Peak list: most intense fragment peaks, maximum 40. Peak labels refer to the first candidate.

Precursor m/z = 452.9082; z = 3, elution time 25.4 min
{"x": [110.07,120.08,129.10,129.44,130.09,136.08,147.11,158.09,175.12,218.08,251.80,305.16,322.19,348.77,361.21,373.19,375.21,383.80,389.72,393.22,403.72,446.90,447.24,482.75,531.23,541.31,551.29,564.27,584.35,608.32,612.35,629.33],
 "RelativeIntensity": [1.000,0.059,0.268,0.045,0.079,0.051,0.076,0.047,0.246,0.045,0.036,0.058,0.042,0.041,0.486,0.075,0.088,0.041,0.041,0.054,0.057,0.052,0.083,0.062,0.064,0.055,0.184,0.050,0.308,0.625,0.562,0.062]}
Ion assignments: 175.12 y1, 322.19 y2, 393.22 y3, 551.29 y5, 608.32 y6, 373.19 y7²⁺, 629.33 y12²⁺, 541.31 b5, 612.35 b6, 375.21 b7²⁺, 403.72 b8²⁺, 447.24 b9²⁺, 482.75 b10²⁺, 158.09 y1-NH3, 305.16 y2-NH3, 564.27 y11-NH3²⁺, 584.35 a6, 446.90 precursor-H2O³⁺, 110.07 H immonium, 120.08 F immonium
Putative IDs:
1) VLRDGAHGSAAFR (almost certain)
Molecular formula: C58H93N21O17 | Measured neutral mass: 1355.703 Da | Order not fixed by the main ion series: L2-G5

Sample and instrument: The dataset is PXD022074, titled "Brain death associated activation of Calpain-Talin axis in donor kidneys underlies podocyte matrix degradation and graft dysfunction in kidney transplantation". The origin of the sample is Homo sapiens. Sample conditions: run type: fraction series; material: kidney cortex biopsy, pooled; fraction: gel slice 22. The enzyme used for digestion was trypsin. Recorded on Q Exactive HF.